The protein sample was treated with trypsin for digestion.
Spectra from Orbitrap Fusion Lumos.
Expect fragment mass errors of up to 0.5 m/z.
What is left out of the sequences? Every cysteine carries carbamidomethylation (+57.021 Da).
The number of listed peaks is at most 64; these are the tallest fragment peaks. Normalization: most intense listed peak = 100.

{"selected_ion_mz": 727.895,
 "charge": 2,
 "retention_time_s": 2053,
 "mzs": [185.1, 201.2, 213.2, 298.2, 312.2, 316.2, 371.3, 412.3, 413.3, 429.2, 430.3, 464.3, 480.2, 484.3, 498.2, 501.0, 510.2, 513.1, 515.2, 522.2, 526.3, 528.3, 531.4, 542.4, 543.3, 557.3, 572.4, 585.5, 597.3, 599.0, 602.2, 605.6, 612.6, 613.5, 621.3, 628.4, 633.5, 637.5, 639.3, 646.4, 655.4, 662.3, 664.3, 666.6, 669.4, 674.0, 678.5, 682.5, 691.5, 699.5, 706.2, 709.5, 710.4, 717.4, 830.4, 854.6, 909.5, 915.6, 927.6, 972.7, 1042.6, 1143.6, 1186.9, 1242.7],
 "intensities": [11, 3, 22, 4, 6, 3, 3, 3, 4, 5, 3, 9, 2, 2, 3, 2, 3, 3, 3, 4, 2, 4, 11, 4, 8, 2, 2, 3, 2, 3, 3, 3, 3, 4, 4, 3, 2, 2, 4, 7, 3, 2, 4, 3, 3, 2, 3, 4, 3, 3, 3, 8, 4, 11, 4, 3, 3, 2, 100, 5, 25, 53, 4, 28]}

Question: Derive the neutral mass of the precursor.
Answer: In daltons, 1453.775, from (m/z − 1.00728) × 2.

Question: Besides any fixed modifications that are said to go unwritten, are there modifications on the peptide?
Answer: None.

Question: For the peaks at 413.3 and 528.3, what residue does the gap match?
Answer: The peaks are 115.0 apart, matching aspartate (D) with residue mass 115.0.

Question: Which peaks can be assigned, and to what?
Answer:
mz,ion
185.1,a2
213.2,b2
312.2,b3
413.3,b4
464.3,y9^2+
528.3,b5
531.4,y5
572.4,y11^2+
628.4,y6-18
646.4,y6
678.5,y13^2+
699.5,y7-18
717.4,y7
830.4,y8
909.5,y9-18
927.6,y9
1042.6,y10
1143.6,y11
1242.7,y12

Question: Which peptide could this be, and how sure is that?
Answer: VLVTDPIADAGLDR
Certainty: very strong, 99%

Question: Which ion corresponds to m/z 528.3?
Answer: Peak at m/z 528.3, assigned b5: the first 5 residues (VLVTD), charge 1+.

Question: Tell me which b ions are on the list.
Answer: b2, b3, b4 and b5.

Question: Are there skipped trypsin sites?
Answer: Missed cleavages: none.

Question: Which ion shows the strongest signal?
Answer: At m/z 927.6 the ion is y9, which denotes the last 9 residues (PIADAGLDR), charge 1+.